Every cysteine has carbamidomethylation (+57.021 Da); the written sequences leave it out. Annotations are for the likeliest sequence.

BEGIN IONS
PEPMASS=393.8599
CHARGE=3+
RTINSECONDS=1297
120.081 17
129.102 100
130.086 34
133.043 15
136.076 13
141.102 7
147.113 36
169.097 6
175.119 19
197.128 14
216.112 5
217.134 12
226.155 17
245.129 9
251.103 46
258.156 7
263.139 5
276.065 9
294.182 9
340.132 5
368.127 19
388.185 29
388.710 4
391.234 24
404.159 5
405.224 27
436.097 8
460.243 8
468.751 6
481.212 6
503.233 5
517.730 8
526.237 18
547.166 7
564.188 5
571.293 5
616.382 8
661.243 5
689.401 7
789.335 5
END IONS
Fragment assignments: y1+ +K = 147.11, y2+ +F = 294.18, y3+ +P = 391.23, y5+ +PK = 616.38, y6++ +C = 388.71, y8++ +CD = 526.24, b3+ +KCD = 404.16, b4+ +C = 564.19, b5+ +P = 661.24, b6+ +K = 789.34, y1-H2O+ = 129.10, y1-NH3+ = 130.09, y8-NH3++ = 517.73, b4-NH3+ = 547.17, parent-NH3+++ = 388.19, int. CDC = 436.10, imm(F) = 120.08, imm(C(cam)) = 133.04
Best match: KCDCPKPFK
Chance of being right: 0.99
Calculated monoisotopic mass: 1178.5576 Da | Bond coverage: 7 of 8 | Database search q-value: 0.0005 | Observed mass: 1178.558 Da | Order taken from the database: C2-D3

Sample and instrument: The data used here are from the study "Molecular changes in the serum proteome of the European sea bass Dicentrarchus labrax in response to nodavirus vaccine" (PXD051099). Species sampled: Dicentrarchus labrax. Recorded for this sample: material: blood serum. The proteins had been digested by trypsin. These spectra were measured on Orbitrap Exploris 480.